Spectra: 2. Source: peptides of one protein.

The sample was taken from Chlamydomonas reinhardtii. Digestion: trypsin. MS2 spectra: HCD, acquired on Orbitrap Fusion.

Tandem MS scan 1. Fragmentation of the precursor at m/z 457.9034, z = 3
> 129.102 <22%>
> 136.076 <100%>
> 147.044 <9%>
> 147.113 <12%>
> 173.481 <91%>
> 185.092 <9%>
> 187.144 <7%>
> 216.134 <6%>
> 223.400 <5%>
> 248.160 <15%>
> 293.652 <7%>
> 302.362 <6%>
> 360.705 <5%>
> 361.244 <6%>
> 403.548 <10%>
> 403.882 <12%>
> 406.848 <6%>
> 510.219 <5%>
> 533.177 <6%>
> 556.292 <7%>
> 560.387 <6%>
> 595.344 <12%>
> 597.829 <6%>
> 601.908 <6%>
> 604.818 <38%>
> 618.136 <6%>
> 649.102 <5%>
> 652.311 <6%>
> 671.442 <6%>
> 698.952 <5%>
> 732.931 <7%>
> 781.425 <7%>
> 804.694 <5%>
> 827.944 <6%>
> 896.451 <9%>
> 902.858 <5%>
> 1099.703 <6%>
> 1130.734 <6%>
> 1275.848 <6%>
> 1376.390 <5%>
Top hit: YPSKDWSFITK (0.99)
Fragment assignments: 129.102 -> y1-H2O | 136.076 -> Imm-Y | 147.113 -> y1 | 185.092 -> internal PS | 216.134 -> internal SK | 248.160 -> y2 | 361.244 -> y3 | 403.548 -> y10(3+) | 403.882 -> y10(3+) 13C | 556.292 -> y9(2+) | 595.344 -> y5 | 604.818 -> y10(2+) | 781.425 -> y6 | 896.451 -> y7

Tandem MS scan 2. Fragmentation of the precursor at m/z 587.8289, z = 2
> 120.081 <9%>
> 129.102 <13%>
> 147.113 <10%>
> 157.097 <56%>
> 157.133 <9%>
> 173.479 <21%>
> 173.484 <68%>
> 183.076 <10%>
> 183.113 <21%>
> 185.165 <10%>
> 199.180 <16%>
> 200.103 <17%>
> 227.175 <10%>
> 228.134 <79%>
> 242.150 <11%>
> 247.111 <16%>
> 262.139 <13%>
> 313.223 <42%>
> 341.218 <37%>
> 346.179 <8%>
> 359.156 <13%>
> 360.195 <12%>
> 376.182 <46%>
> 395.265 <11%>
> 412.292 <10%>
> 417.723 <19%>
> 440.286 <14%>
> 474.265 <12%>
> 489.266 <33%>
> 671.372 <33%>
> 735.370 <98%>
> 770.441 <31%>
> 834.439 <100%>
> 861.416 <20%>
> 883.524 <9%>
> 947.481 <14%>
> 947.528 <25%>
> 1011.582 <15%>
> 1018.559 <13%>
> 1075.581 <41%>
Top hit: VGALVM(ox)VLNDK (0.99)
Fragment assignments: 129.102 -> a2 | 147.113 -> y1 | 157.097 -> b2 | 228.134 -> b3 | 242.150 -> internal GAL | 247.111 -> internal VM(ox) | 262.139 -> y2 | 313.223 -> a4 | 341.218 -> b4 | 346.179 -> internal VM(ox)V | 359.156 -> y3-NH3 | 360.195 -> internal LVM(ox) | 376.182 -> y3 | 412.292 -> a5 | 417.723 -> y7(2+) | 440.286 -> b5 | 474.265 -> y8(2+) | 489.266 -> y4 | 671.372 -> y6-CH4SO | 735.370 -> y6 | 770.441 -> y7-CH4SO | 834.439 -> y7 | 883.524 -> y8-CH4SO | 947.528 -> y8 | 1011.582 -> y10-CH4SO | 1018.559 -> y9 | 1075.581 -> y10

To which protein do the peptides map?
Aspartate aminotransferase (CHLRE_02g097900v5, A8I263).

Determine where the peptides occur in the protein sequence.
VGALVMVLNDK (284-294), YPSKDWSFITK (362-372).

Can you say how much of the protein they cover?
Together they cover 22 out of 428 residues (5%).